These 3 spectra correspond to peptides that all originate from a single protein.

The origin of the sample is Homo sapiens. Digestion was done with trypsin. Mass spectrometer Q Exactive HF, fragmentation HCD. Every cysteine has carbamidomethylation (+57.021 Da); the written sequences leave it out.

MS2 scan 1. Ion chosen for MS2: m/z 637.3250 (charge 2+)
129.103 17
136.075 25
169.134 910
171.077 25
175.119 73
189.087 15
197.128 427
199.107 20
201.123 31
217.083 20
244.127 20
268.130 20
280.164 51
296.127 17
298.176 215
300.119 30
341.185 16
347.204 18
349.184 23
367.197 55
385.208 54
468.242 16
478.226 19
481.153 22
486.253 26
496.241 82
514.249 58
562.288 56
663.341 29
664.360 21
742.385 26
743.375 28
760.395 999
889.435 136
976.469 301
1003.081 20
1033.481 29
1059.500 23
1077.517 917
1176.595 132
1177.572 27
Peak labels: a2 at 169.13; int TS-H2O at 171.08; y1 at 175.12; int TS at 189.09; b2 at 197.13; int PT at 199.11; int VT at 201.12; int SE at 217.08; b3-H2O at 280.16; b3 at 298.18; y3 at 347.20; b4-H2O at 367.20; b4 at 385.21; a5 at 486.25; b5-H2O at 496.24; b5 at 514.25; y6 at 663.34; y7-H2O at 742.39; y7-NH3 at 743.38; y7 at 760.40; y8 at 889.44; y9 at 976.47; y10-H2O at 1059.50; y10 at 1077.52; y11 at 1176.60
Candidate: PVTSEPTSQATR
Estimated probability: 0.99

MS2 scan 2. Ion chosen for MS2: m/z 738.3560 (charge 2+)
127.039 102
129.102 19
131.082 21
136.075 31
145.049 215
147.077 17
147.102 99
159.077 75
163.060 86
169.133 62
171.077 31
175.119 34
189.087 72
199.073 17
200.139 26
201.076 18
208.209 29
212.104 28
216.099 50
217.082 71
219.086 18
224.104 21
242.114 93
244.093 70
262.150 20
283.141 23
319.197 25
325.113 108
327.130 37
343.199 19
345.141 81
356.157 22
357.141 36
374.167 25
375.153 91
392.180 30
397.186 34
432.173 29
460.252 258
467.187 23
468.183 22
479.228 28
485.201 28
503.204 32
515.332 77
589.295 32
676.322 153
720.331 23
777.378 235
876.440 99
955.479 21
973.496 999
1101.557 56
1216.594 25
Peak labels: a2 at 131.08; b2 at 159.08; int ST-H2O at 171.08; y1 at 175.12; int ST at 189.09; int TD-H2O at 199.07; int DQ-CO at 216.10; int TD at 217.08; b3-H2O at 242.11; int DQ at 244.09; y2 at 262.15; int TDQ-H2O at 327.13; int TDQ at 345.14; b4-H2O at 357.14; b4 at 375.15; int STDQ at 432.17; y4 at 460.25; b5-H2O at 485.20; b5 at 503.20; y5 at 589.30; y6 at 676.32; y7 at 777.38; y8 at 876.44; y9-H2O at 955.48; y9 at 973.50; y10 at 1101.56; y11 at 1216.59
Candidate: ASTDQPVTSEPTSR
Estimated probability: 0.99

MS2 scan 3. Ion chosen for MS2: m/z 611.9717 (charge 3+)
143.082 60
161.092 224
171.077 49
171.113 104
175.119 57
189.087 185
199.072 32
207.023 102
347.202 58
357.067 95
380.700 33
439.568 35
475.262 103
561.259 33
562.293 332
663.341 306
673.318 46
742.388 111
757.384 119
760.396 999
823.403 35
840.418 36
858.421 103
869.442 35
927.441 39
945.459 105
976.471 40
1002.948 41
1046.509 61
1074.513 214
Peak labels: a2 at 161.09; b2-H2O at 171.08; y1 at 175.12; b2 at 189.09; y3 at 347.20; y7²⁺ at 380.70; y4 at 475.26; b5 at 561.26; y5 at 562.29; y6 at 663.34; y7-H2O at 742.39; b7 at 757.38; y7 at 760.40; y15²⁺ at 823.40; b8-H2O at 840.42; b8 at 858.42; b9-H2O at 927.44; b9 at 945.46; y9 at 976.47; a10 at 1046.51; b10 at 1074.51
Candidate: TSTDRPVTSEPTSQATR
Estimated probability: 0.99

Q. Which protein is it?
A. Mediator of DNA damage checkpoint protein 1 (MDC1, Q14676).